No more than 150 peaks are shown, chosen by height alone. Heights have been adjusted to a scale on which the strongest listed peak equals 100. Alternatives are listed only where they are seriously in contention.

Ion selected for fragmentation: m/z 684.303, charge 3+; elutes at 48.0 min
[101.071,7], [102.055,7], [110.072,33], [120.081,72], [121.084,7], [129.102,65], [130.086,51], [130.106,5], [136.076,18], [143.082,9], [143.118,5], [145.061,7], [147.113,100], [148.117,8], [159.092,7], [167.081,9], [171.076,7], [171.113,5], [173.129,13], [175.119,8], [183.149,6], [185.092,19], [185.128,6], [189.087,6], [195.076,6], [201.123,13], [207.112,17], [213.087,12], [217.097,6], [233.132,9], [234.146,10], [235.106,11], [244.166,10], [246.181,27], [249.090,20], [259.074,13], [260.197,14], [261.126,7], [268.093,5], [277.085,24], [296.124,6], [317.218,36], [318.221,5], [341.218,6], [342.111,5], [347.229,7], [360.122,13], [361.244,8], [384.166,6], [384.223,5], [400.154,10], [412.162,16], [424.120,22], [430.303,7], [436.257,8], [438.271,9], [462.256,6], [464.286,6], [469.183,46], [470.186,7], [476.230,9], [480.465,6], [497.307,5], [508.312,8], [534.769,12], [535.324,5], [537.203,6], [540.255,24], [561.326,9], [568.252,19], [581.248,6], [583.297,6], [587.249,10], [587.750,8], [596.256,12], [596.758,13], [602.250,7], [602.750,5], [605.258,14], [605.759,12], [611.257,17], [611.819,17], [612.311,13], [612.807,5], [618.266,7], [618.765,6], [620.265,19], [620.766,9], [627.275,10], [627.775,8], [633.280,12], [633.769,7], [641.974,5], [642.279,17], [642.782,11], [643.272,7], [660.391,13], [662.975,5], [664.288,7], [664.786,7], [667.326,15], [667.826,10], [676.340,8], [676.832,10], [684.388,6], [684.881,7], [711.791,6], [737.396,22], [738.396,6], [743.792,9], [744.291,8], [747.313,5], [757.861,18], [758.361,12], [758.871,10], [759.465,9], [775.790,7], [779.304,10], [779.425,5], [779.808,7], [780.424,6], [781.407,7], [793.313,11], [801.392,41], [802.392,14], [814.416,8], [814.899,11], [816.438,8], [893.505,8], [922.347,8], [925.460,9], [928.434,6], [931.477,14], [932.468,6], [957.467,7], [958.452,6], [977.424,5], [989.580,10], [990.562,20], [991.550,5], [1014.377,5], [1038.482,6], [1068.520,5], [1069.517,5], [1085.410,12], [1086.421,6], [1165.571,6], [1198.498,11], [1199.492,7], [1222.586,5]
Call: M(ox)EM(ox)LYEGPHDDEAAIAVK (prob. 90%)
Modifications: oxidation on M1 and oxidation on M3 | Formula: C87H135N21O32S2 | Explained intensity: 33% | Bond coverage: 12 of 17 | Protein's organism: Drosophila melanogaster
Labelled peaks:
102.055 → imm. E
110.072 → imm. H
129.102 → y1-H2O
130.086 → y1-NH3
130.106 → y1-H2O isotope
136.076 → imm. Y
147.113 → y1
148.117 → y1 isotope
213.087 → b2-CH4SO
246.181 → y2
249.090 → a2
259.074 → b2-H2O
277.085 → b2
317.218 → y3
318.221 → y3 isotope
360.122 → b3-CH4SO
424.120 → b3
430.303 → y4
534.769 → y10(2+)
537.203 → b4
583.297 → y11(2+)
662.975 → precursor-CH4SO(3+)
667.326 → y13-H2O(2+)
667.826 → y13-H2O(2+) isotope
757.861 → y14(2+)
758.361 → y14(2+) isotope
775.790 → b13(2+)
816.438 → y8
931.477 → y9
1068.520 → y10
1069.517 → y10 isotope
1165.571 → y11

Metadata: Sampled organism(s): Drosophila melanogaster. Proteolysis was carried out with trypsin. Run on Q Exactive, fragmented with HCD.